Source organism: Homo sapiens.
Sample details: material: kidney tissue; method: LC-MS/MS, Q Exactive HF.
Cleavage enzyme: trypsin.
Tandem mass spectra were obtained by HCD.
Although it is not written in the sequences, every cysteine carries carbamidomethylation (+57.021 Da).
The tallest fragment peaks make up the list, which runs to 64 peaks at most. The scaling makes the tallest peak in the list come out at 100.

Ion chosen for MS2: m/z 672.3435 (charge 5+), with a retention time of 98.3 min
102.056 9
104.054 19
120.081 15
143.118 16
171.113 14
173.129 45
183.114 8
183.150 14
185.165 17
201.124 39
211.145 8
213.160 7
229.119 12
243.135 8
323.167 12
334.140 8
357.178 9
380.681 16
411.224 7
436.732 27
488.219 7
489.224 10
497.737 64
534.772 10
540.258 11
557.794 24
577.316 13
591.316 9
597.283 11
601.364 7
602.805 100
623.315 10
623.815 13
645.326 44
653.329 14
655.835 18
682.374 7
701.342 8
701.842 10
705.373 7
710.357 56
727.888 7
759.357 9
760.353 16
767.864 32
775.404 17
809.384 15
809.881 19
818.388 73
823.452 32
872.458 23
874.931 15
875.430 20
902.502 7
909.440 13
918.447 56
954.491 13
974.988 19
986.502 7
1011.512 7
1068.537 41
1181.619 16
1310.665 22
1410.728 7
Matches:
1. LSAMHGLIMGGLEVISITDNTPIPHN(deam)GCRPR 99%
Mods: deamidation on N26; Formula: C143H237N43O44S3; Calculated mass: 3356.6792 Da; Protein: Small ribosomal subunit protein uS11m (MRPS11, P82912)
Peak identities: imm(E) = 102.06 | imm(M) = 104.05 | int(GL-CO) = 143.12 | int(GL) = 171.11 | a2 = 173.13 | b2-H2O = 183.11 | int(PI-CO) = 183.15 | int(VI-CO) = 185.17 | b2 = 201.12 | int(PI) = 211.15 | int(VI) = 213.16 | int(EV) = 229.12 | int(LE) = 243.14 | y5²⁺ = 323.17 | int(GGLE) = 357.18 | y6²⁺ = 380.68 | y8-NH3²⁺ = 489.22 | y8²⁺ = 497.74 | b11²⁺ = 534.77 | b5 = 540.26 | b12²⁺ = 591.32 | b6 = 597.28 | y10²⁺ = 602.81 | y5 = 645.33 | y11²⁺ = 653.33 | b13²⁺ = 655.84 | y12-H2O²⁺ = 701.34 | y12-NH3²⁺ = 701.84 | b14²⁺ = 705.37 | y13-NH3²⁺ = 759.36 | y6 = 760.35 | y13²⁺ = 767.86 | y14-H2O²⁺ = 809.38 | y14-NH3²⁺ = 809.88 | y14²⁺ = 818.39 | b8 = 823.45 | y15²⁺ = 874.93 | y15²⁺ isotope = 875.43 | y16-H2O²⁺ = 909.44 | y16²⁺ = 918.45 | b9 = 954.49 | y17²⁺ = 974.99 | b10 = 1011.51 | b11 = 1068.54 | b12 = 1181.62 | b13 = 1310.67